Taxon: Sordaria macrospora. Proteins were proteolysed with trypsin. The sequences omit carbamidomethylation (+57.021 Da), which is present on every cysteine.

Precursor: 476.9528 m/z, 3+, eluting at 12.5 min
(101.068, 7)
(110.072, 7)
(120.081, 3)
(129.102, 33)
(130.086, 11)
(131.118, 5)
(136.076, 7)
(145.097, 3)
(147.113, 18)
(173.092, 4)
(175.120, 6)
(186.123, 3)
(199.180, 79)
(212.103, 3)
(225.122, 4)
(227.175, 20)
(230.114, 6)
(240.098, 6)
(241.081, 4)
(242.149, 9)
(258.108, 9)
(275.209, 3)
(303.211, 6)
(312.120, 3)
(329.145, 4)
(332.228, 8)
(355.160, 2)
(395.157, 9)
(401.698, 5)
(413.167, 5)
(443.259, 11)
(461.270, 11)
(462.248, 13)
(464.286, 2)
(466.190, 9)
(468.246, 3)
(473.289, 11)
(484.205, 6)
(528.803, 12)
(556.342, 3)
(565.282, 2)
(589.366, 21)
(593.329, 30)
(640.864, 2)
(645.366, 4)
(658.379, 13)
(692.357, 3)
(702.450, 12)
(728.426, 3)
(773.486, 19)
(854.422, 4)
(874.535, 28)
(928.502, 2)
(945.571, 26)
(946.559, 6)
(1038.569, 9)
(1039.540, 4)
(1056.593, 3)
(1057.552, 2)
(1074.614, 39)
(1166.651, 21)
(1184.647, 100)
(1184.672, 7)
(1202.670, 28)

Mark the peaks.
[(147.113, "y1"), (275.209, "y2"), (332.228, "y3"), (461.270, "y4"), (589.366, "y5"), (702.450, "y6"), (773.486, "y7"), (874.535, "y8"), (945.571, "y9"), (473.289, "y9^2+"), (1074.614, "y10"), (1202.670, "y11"), (658.379, "y12^2+"), (227.175, "b2"), (129.102, "y1-H2O"), (130.086, "y1-NH3"), (443.259, "y4-H2O"), (464.286, "y9-H2O^2+"), (1056.593, "y10-H2O"), (528.803, "y10-H2O^2+"), (1184.672, "y11-H2O"), (593.329, "y11-NH3^2+"), (199.180, "a2"), (145.097, "int(AT-CO)"), (173.092, "int(AT)"), (186.123, "int(GK)"), (230.114, "int(QE-CO)"), (240.098, "int(QE-H2O)"), (242.149, "int(LQ)"), (258.108, "int(QE)"), (329.145, "int(QEA)")]

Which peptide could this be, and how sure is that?
LLQEATAIKEGKK
Match probability: 0.99
Not ruled out: none

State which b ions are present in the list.
b2.

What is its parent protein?
60S ribosomal protein L8 (SMACR_03419, A0A8S8ZCL8), residues 112 to 124.

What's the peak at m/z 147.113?
m/z 147.113 is identified as y1, representing the last residue (K), charge 1+.